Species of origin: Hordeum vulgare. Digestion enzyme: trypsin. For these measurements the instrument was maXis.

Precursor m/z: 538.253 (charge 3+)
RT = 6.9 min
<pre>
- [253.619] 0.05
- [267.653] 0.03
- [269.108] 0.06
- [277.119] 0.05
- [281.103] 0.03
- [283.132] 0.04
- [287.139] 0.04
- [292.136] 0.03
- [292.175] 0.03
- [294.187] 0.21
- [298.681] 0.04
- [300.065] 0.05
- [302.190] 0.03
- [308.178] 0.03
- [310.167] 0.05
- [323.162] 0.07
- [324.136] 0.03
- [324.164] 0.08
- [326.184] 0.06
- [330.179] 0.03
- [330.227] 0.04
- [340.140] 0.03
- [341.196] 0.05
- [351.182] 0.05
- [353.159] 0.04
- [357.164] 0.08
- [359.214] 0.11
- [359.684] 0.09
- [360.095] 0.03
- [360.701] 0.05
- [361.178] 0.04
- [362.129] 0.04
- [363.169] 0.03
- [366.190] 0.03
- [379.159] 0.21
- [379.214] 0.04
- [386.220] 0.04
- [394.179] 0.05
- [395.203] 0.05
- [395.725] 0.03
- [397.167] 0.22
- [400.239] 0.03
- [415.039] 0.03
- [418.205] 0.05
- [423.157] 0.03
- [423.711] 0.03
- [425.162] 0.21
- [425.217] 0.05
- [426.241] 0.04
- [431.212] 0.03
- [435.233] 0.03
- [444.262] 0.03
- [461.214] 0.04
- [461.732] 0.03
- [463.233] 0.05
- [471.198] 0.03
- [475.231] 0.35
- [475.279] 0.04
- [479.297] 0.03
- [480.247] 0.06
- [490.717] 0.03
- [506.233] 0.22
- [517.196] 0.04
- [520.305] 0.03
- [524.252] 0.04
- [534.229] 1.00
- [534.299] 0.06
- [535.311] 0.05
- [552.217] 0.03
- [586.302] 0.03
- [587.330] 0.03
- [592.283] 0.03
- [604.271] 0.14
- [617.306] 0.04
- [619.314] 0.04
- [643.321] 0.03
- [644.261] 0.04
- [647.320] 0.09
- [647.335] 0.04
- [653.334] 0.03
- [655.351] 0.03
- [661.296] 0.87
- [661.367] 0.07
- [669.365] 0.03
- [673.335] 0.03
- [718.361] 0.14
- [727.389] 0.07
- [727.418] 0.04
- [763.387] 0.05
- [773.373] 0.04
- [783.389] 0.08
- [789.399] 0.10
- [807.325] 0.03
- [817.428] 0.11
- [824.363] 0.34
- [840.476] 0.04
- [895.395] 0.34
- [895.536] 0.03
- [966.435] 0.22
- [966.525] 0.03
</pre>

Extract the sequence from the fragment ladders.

Precursor: m/z 538.253; charge: 3+; neutral mass: 1611.737 Da.

y series | from C-terminus | start H2O + H+ (19.018):
y(n) 418.205: +399.187 = an unresolved gap
y(n) 475.231: +57.026 = G
y(n) 604.271: +129.040 = E
y(n) 661.296: +57.025 = G
y(n) 824.363: +163.067 = Y
y(n) 895.395: +71.032 = A
y(n) 966.435: +71.040 = A
Mass difference, last y ion to MH+: 646.31 = an unresolved gap

b ladder from the N-terminus, baseline proton = 1.007:
b2 269.108: +268.101 = a gap that may be H + M (this step gives no order)
b3 397.167: +128.059 = Q
b4 534.229: +137.062 = H
b5 647.320: +113.091 = L/I
b6 718.361: +71.041 = A
b7 789.399: +71.038 = A

Together the steps give {268.101}QHLAAYGEG{399.187}, with each open stretch written as its mass. Leu and Ile weigh the same, so both are written L.

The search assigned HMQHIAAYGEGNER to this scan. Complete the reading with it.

Gap 268.101 -> HM (268.099)
Gap 399.187 -> NER (399.187)
The whole peptide comes to 1611.721 Da, against 1611.737 measured.

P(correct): 99%
Annotation: 418.205 -> y3, 475.231 -> y4, 604.271 -> y5, 661.296 -> y6, 824.363 -> y7, 895.395 -> y8, 966.435 -> y9, 269.108 -> b2, 397.167 -> b3, 534.229 -> b4, 647.320 -> b5, 324.164 -> b5²⁺, 718.361 -> b6, 359.684 -> b6²⁺, 789.399 -> b7, 395.203 -> b7²⁺, 287.139 -> y2-NH3, 644.261 -> y6-NH3, 807.325 -> y7-NH3, 379.159 -> b3-H2O, 517.196 -> b4-NH3, 506.233 -> a4, 619.314 -> a5, 363.169 -> internal-AAYG, 379.214 -> internal-QHI